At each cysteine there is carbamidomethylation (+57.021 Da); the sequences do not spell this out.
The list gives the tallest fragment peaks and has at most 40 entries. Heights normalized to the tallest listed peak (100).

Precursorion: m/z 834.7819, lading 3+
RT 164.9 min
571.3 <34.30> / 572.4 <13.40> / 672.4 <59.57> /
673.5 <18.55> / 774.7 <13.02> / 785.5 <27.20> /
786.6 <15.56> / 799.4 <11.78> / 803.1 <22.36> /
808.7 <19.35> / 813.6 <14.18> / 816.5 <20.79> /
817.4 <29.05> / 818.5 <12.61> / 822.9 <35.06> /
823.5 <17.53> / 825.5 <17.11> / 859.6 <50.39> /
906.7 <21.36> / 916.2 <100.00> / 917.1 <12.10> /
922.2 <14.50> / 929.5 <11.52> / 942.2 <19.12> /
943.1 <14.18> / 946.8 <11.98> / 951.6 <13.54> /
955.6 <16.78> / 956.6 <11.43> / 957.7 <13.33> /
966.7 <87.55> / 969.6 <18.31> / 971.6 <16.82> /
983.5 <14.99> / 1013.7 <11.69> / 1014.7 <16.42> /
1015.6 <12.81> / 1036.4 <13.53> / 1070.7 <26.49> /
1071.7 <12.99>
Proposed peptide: QYNSVDVNVAVATDAGLITPIVSR
Est. probability: 60%
Lower-ranked matches: none
Ion assignments:
* 571.3 = y5
* 672.4 = y6
* 785.5 = y7
* 955.6 = y9
* 774.7 = b15++
* 803.1 = b16++
* 859.6 = b17++
* 916.2 = b18++
* 966.7 = b19++
* 572.4 = y5 M+1
* 673.5 = y6 M+1
* 786.6 = y7 M+1
* 956.6 = y9 M+1

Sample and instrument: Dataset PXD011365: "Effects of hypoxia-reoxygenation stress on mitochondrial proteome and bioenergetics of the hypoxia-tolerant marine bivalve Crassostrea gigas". The analysed material came from Magallana gigas. Experimental condition: material: gill mitochondria; extract: phosphoprotein-enriched mitochondrial proteins. Digestion: trypsin. The data were collected using CID fragmentation. Fragment tolerance: 0.5 m/z.